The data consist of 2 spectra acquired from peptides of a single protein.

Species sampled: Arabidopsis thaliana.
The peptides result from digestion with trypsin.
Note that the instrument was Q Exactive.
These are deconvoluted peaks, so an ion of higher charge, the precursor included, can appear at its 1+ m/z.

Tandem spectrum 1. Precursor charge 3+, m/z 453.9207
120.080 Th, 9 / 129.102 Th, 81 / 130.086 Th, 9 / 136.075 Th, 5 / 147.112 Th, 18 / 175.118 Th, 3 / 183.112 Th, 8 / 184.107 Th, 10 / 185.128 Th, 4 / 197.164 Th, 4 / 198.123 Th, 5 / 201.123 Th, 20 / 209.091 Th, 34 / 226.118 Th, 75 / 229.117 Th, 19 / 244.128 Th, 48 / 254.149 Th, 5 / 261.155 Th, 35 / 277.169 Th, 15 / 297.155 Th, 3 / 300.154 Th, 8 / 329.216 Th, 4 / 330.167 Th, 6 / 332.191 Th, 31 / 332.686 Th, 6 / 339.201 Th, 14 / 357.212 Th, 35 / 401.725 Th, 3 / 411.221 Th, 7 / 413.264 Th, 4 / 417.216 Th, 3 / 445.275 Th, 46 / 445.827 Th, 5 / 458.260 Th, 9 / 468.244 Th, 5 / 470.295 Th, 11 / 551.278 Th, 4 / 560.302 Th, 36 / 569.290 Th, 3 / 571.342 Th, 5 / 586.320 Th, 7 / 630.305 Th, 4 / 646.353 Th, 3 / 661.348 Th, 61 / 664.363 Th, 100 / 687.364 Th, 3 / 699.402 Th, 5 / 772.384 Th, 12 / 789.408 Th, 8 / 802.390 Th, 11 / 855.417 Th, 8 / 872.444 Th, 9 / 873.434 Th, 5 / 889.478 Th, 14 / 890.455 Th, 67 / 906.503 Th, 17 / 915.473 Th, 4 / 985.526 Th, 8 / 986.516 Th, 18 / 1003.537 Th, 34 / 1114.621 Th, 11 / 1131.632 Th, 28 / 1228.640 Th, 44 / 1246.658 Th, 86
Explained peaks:
y11	1246.658
y1-H2O	129.102
y8	890.455
y6	661.348
y2-NH3	244.128
y4	445.275
y11-H2O	1228.640
y5	560.302
b3	357.212
y2	261.155
y9	1003.537
y3	332.191
y10	1131.632
a2	201.123
b2	229.117
y9-NH3	986.516
y1	147.112
b5-H2O^2	277.169
b3-H2O	339.201
y7-NH3	772.384
b4	470.295
y8-H2O	872.444
y1-NH3	130.086
DKIT internal	458.260
DLA internal	300.154
y7	789.408
y9-H2O	985.526
TDL internal	330.167
y8-NH3	873.434
b6	699.402
b5	571.342
LA internal	185.128
a3	329.216
b8	915.473
Proposed peptide: IDKITQTDLANK
Assignment confidence: 0.99
Other candidates: -

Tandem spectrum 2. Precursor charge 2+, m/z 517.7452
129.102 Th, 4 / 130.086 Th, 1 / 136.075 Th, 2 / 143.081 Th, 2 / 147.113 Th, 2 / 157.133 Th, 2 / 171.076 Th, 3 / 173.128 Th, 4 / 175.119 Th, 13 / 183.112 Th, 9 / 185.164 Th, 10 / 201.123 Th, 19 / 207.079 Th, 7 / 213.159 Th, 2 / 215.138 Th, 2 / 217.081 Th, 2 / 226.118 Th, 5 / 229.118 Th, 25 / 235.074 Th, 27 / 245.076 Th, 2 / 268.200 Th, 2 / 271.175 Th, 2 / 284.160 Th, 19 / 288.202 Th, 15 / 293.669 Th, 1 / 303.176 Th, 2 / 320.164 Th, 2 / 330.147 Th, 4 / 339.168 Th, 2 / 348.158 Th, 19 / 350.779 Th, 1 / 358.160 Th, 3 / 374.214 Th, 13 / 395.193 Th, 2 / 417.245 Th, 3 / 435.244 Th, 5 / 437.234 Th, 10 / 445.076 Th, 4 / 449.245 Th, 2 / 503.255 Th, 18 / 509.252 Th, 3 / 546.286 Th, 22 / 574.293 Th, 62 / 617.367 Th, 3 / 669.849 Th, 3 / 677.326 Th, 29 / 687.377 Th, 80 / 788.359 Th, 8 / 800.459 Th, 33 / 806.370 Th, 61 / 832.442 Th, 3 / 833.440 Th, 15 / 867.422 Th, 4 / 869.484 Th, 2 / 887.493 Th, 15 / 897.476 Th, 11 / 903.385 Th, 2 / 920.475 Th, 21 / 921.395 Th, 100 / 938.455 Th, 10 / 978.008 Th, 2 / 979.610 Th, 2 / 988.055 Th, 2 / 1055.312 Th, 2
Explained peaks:
y7	921.395
y6	806.370
y5	677.326
b2	229.118
y4	546.286
a2	201.123
y2	288.202
y1	175.119
y6-H2O	788.359
y3	417.245
b3	358.160
y7-H2O	903.385
y2-NH3	271.175
y5^2	339.168
Proposed peptide: IDEMEEIR
Assignment confidence: 0.99
Other candidates: -

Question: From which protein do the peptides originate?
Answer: Protein TIC 214 (TIC214, P56785).